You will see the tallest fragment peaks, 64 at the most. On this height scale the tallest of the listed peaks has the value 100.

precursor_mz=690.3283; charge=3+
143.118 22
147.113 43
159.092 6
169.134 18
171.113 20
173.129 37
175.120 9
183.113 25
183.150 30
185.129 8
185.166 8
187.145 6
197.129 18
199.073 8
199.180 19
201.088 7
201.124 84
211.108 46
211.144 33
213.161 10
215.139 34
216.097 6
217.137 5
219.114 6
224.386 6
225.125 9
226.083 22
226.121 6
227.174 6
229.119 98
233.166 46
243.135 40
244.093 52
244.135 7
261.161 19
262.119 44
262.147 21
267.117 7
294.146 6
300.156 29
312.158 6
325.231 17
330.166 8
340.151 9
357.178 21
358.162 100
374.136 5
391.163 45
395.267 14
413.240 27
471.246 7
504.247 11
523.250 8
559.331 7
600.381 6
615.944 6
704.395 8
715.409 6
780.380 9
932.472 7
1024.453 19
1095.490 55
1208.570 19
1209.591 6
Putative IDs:
1. [Formyl]-SLELFNEIAEDKENFDK | very likely, 85%
2. other | long shot, 15%
Chemical formula: C91H137N21O34; Calculated monoisotopic mass: 2067.9637 Da; Explained intensity: 43%; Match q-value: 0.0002; Protein match: Histidine kinase/HSP90-like ATPase domain-containing protein (SMACR_04445, A0A8S8ZWW4); Location: 399-415; Species: Sordaria macrospora; Measured neutral mass: 2067.963 Da; Order taken from the database: S1-L2, F5-E7, E10-D11, K12-E13, N14-D16
Peaks accounted for:
358.162 → b3
229.119 → b2
201.124 → a2
1095.490 → y9
211.108 → b2-H2O
391.163 → FNE internal
147.113 → y1
357.178 → NEI internal
1024.453 → y8
1208.570 → y10
504.247 → ELFN internal
780.380 → y6
340.151 → b3-H2O
330.166 → a3
523.250 → y4
471.246 → b4

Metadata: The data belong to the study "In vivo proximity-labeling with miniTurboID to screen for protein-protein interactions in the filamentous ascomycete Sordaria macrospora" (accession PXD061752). Sample: Sordaria macrospora. Digestion was done with trypsin. Acquired on Q Exactive HF. Fragments with a clear isotope pattern were recalculated as singly charged ions.